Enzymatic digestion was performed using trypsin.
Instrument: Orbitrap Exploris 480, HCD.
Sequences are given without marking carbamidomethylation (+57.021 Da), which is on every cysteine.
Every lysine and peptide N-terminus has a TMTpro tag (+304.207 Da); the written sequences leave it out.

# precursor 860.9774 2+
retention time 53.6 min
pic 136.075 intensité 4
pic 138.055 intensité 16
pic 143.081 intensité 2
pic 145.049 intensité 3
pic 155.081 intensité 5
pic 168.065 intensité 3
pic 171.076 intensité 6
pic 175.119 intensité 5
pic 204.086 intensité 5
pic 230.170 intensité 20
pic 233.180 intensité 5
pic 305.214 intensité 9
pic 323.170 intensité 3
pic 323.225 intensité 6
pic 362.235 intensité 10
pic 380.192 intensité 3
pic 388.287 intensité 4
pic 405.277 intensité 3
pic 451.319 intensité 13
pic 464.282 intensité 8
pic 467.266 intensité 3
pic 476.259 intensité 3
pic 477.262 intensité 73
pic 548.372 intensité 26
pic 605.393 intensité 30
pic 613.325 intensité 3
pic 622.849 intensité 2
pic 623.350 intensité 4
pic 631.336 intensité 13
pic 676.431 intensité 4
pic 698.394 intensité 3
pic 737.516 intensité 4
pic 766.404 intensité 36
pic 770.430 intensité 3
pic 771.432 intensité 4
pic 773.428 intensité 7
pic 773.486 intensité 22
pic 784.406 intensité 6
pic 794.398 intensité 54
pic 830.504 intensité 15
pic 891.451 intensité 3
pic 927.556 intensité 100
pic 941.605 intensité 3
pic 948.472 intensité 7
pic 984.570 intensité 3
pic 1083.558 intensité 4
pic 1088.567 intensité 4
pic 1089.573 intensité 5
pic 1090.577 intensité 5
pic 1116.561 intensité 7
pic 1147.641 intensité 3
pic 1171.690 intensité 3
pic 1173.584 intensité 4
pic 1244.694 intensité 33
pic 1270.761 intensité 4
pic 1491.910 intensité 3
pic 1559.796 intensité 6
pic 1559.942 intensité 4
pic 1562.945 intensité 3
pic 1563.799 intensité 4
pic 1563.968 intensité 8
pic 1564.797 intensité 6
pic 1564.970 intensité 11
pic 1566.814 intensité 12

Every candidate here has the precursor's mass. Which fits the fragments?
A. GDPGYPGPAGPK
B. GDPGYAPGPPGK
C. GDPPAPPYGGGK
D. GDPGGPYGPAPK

A, peptide GDPGYPGPAGPK. Matched fragment ions of the b and y series: 19 for A, 12 for B, 6 for C and 11 for D.

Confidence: near certain
Peak identities: 927.556 = y7, 477.262 = b2, 794.398 = b5, 766.404 = a5, 1244.694 = y10, 605.393 = y3, 548.372 = y2, 773.486 = y5, 830.504 = y6, 451.319 = y1, 631.336 = b4, 362.235 = b1, 305.214 = cleaved tag, 464.282 = y7^2, 948.472 = b7, 1116.561 = b9, 1090.577 = a9 2nd isotope, 155.081 = PG internal, 1089.573 = a9 isotope, 1173.584 = b10, 1088.567 = a9, 676.431 = y4, 136.075 = immonium Y, 380.192 = PGPAG internal, 891.451 = b6, 1147.641 = y9, 323.170 = PGPA internal, 613.325 = b4-18, 622.849 = y10^2